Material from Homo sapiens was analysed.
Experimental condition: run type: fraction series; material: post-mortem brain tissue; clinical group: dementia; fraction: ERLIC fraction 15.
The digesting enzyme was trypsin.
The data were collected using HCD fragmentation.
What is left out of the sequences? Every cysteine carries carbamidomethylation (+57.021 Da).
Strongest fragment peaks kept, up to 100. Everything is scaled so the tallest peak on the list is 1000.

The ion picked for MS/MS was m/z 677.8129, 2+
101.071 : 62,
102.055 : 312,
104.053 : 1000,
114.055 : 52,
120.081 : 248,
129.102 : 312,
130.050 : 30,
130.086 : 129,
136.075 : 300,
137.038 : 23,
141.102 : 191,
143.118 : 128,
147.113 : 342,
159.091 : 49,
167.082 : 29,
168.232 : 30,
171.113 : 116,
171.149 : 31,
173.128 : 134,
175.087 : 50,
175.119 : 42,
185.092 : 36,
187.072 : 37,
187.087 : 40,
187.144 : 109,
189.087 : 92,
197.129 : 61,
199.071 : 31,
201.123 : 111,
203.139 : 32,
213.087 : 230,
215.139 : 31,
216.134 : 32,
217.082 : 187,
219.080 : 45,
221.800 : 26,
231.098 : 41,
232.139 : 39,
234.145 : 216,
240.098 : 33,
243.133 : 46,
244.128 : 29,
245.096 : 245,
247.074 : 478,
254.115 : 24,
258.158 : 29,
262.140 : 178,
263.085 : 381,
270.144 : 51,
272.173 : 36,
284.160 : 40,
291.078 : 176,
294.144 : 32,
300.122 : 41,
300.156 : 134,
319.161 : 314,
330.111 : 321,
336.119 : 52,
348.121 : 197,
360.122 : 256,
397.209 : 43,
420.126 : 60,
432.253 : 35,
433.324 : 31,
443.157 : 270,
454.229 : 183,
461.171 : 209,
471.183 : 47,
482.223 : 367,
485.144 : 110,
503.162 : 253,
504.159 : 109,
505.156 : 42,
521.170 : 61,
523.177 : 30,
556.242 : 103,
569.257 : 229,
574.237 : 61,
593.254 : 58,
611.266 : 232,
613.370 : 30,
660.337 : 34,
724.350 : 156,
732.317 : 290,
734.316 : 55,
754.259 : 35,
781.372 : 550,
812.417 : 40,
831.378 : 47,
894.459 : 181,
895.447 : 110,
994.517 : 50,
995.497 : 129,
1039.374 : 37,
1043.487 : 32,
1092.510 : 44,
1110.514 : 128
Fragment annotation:
147.113,y1 +K
262.140,y2 +D
319.161,y3 +G
482.223,y4 +Y
611.266,y5 +E
724.350,y6 +I
781.372,y7 +G
894.459,y8 +L
995.497,y9 +T
114.055,b1 +(ac)-A
245.096,b2 +M
360.122,b3 +D
461.171,b4 +T
129.102,y1-H2O
130.086,y1-NH3
244.128,y2-H2O
593.254,y5-H2O
1092.510,y10-H2O
443.157,b4-H2O
556.242,b5-H2O
143.118,int. LG-CO
171.113,int. LG
187.144,int. TL-CO
189.087,int. DT-CO
197.129,int. TL-H2O
199.071,int. DT-H2O
215.139,int. TL
217.082,int. DT
219.080,int. MD-CO
243.133,int. IE
247.074,int. MD
300.156,int. GIE
330.111,int. MDT-H2O
336.119,int. YGD
348.121,int. MDT
102.055,imm E
104.053,imm M
136.075,imm Y
First choice: (ac)-AMDTLGIEYGDK
How sure: very strong
Modified residues: acetylation on the N-terminus; Formula: C58H91N13O22S; Precursor error: -0.7 ppm; Organism: Homo sapiens; Neutral mass: 1353.611 Da; Residues the ladder does not order: none